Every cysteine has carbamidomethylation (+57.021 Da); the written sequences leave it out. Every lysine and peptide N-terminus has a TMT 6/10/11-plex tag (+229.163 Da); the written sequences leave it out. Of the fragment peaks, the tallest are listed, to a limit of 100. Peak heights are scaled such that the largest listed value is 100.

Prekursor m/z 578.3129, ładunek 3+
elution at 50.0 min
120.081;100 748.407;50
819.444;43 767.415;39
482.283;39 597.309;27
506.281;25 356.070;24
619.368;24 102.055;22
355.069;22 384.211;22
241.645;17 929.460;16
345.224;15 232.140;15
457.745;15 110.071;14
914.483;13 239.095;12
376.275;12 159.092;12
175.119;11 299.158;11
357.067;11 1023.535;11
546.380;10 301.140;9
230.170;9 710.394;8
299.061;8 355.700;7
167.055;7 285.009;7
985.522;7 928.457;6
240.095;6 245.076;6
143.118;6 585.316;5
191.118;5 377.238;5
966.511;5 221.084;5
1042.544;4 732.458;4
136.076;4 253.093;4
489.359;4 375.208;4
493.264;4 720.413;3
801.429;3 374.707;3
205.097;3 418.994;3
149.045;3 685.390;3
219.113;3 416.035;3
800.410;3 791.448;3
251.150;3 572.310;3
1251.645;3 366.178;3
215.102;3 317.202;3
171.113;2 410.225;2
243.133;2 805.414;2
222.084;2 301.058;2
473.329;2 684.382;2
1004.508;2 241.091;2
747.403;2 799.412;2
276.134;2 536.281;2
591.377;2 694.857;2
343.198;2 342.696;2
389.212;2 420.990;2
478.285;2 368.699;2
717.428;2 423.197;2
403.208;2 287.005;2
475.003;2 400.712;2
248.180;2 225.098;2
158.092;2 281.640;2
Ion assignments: 175.119 [y1], 232.140 [y2], 345.224 [y3], 482.283 [y4], 241.645 [y4^2+], 597.309 [y5], 299.158 [y5^2+], 710.394 [y6], 355.700 [y6^2+], 767.415 [y7], 384.211 [y7^2+], 914.483 [y8], 457.745 [y8^2+], 985.522 [y9], 493.264 [y9^2+], 377.238 [b1], 506.281 [b2], 619.368 [b3], 748.407 [b4], 819.444 [b5], 966.511 [b6], 1023.535 [b7], 1251.645 [b9], 694.857 [b10^2+], 158.092 [y1-NH3], 375.208 [y7-H2O^2+], 801.429 [b5-H2O], 478.285 [a2], 720.413 [a4], 791.448 [a5], 572.310 [precursor-H2O^3+], 143.118 [int GL-CO], 171.113 [int GL], 191.118 [int AF-CO], 205.097 [int FG], 219.113 [int AF], 225.098 [int DH-CO], 243.133 [int EL], 251.150 [int HL], 253.093 [int DH], 276.134 [int AFG], 366.178 [int LDH], 423.197 [int GLDH], 102.055 [imm E], 110.071 [imm H], 120.081 [imm F], 230.170 [tag ion]
Sequence: FELEAFGLDHLGR
Posterior probability: 99%
Lower-ranked matches: none
Calculated monoisotopic mass: 1731.9147 Da | Matched intensity: 70% | Protein match: DUF1566 domain-containing protein (E8L03_15040, A0ABX6NIY8) | Species: Oceanidesulfovibrio marinus | Observed mass: 1731.917 Da | Stretches of unproven order: none

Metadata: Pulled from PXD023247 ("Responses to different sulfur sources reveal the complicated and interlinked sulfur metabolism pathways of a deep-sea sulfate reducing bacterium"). Sample from Oceanidesulfovibrio marinus. Experimental condition: run type: fraction series; strain: CS1; material: cells. For digestion, trypsin was used. Instrument = Q Exactive Plus; fragmentation = HCD.